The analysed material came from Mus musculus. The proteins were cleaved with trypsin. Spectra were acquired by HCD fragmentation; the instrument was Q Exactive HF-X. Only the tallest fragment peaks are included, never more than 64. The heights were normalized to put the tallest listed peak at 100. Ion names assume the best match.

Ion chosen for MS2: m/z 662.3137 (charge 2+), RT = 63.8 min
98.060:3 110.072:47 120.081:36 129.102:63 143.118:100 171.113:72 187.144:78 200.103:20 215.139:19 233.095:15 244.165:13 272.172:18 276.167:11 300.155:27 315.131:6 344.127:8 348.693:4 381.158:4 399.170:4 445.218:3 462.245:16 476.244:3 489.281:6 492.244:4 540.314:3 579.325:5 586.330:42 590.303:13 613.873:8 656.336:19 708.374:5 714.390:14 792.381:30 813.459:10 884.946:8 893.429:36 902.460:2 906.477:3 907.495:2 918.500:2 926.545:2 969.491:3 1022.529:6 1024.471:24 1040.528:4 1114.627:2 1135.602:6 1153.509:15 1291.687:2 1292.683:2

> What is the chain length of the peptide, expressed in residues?
A total of 11 residues.

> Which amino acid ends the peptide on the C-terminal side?
R = arginine.

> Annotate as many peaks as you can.
- 276.167: y2
- 462.245: y3
- 590.303: y4
- 792.381: y6
- 893.429: y7
- 1024.471: y8
- 1153.509: y9
- 171.113: b2
- 300.155: b3
- 445.218: y3-NH3
- 143.118: a2
- 200.103: int. AQ
- 233.095: int. MT

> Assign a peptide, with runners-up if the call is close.
GIEMTMAQWTR
Match confidence: almost certain
Other contenders: none in contention

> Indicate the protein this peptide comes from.
Lysine-specific demethylase 2A (Kdm2a, P59997), residues 118 to 128.

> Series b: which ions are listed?
b2 and b3.